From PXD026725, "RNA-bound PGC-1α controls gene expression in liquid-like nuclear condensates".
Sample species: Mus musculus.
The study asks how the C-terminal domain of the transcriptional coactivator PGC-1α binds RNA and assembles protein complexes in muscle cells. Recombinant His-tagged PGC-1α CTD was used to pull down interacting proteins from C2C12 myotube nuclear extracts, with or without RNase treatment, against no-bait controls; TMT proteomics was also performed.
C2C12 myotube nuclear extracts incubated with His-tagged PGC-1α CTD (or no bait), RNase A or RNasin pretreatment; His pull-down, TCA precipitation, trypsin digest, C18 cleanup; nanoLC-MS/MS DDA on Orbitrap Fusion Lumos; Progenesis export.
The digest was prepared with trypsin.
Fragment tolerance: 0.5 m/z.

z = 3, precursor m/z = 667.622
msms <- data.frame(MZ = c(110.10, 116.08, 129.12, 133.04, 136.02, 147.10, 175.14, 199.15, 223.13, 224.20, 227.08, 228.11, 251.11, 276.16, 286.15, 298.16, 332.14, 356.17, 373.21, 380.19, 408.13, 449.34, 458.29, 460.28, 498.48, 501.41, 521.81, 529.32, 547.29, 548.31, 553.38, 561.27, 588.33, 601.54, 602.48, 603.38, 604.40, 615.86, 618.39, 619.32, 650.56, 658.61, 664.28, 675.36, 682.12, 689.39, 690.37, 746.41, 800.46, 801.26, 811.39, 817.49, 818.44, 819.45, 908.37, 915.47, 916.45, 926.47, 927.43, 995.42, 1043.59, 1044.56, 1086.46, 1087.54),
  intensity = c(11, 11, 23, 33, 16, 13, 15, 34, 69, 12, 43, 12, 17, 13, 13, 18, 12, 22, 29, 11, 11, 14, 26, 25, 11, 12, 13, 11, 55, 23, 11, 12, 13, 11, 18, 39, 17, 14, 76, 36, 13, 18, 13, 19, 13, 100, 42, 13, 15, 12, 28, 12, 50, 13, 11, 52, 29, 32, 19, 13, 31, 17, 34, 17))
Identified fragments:
y1 +R: 175.14
y2 +T: 276.16
y3 +P: 373.21
y4 +S: 460.28
y5 +S: 547.29
y6 +A: 618.39
y7 +A: 689.39
y8 +E: 818.44
y9 +P: 915.47
y9^2: 458.29
b5^2: 298.16
b7 +SE: 811.39
b8 +D: 926.47
b9 +C(+57.02): 1086.46
y8-18: 800.46
b2-17: 199.15
b6-18: 664.28
b8-18: 908.37
y5-18 or y10-18^2: 529.32
Imm-Y: 136.02
y5 13C: 548.31
y6 13C: 619.32
y7 13C: 690.37
y8 13C: 819.45
y9 13C: 916.45
b8 13C: 927.43
b9 13C: 1087.54
Candidate sequences:
#1 KSYESSEDC(+57.02)PEAASSPTR (very strong, 99%)
Modified residues: carbamidomethylation on C9 | Share of listed intensity explained: 56% | Cleavages seen: 12 of 17 | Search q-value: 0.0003 | From protein: RNA demethylase ALKBH5 (Alkbh5, Q3TSG4)